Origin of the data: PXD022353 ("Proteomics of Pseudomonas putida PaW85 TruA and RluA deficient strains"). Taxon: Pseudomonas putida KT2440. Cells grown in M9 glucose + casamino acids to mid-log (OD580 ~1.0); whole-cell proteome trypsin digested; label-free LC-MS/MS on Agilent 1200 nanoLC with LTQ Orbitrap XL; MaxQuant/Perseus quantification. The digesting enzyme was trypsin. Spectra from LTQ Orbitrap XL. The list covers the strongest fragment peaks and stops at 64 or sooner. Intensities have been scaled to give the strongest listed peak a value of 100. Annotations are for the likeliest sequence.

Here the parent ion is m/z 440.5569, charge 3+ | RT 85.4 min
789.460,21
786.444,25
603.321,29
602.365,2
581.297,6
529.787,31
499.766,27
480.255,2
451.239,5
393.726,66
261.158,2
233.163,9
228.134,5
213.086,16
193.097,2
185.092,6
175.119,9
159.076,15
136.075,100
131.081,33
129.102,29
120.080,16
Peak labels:
y1: 175.119
y5: 602.365
y7: 786.444
y7^2: 393.726
y8^2: 451.239
y9^2: 499.766
y10^2: 581.297
b2: 159.076
a2: 131.081
int(PS): 185.092
int(PD): 213.086
Y immonium: 136.075
Best match: SAYPDPSKLEGR
Certainty: very strong
Modifications: none
Molecular formula: C57H90N16O20
Calculated mass: 1318.6517 Da
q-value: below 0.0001
Source protein: Methionine--tRNA ligase (metG, Q88NV7)
Residues: 620-631
Order not shown by the fragments: S1-A2, P6-S7, K8-G11